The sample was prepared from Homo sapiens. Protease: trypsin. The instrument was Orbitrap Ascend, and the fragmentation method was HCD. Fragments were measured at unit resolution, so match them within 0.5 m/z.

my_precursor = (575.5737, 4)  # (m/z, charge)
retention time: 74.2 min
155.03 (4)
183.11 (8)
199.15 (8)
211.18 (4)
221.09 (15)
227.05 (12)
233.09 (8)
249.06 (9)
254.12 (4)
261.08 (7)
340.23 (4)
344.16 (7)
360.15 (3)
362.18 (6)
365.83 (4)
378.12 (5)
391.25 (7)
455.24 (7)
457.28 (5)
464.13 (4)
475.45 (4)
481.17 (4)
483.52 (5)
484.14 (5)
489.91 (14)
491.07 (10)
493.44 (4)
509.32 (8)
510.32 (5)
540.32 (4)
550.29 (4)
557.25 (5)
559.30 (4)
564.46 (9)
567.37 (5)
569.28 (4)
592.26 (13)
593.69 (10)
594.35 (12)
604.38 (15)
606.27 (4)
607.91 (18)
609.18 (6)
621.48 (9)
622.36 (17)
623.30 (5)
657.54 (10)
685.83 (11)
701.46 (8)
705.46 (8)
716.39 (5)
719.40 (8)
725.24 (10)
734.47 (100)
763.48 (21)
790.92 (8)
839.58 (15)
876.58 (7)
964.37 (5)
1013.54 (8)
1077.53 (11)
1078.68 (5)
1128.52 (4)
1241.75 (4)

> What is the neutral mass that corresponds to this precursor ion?
Mass (neutral) 2298.266 Da, computed as (m/z − 1.00728) × 4.

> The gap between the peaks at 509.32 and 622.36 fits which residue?
The gap equals 113.04 and corresponds to leucine or isoleucine (L/I), which has a residue mass of 113.08.

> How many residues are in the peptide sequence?
Residues: 19.

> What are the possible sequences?
LFTFLPLPEIDHIMQLHVK(+8)
P(correct): 0.99

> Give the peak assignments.
155.03	y1
233.09	a2
254.12	y2
261.08	b2
344.16	b3-H2O
362.18	b3
391.25	y3
489.91	y12³⁺
509.32	b4
594.35	a5
604.38	b5-H2O
621.48	y10²⁺
622.36	b5
623.30	b5 M+1
685.83	y11²⁺
701.46	b6-H2O
719.40	b6
734.47	y12²⁺
763.48	y6
790.92	y13²⁺
839.58	y14²⁺
876.58	y7
1013.54	y8
1128.52	y9
1241.75	y10

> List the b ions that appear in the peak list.
b2, b3, b4, b5 and b6.

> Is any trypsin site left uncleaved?
Zero.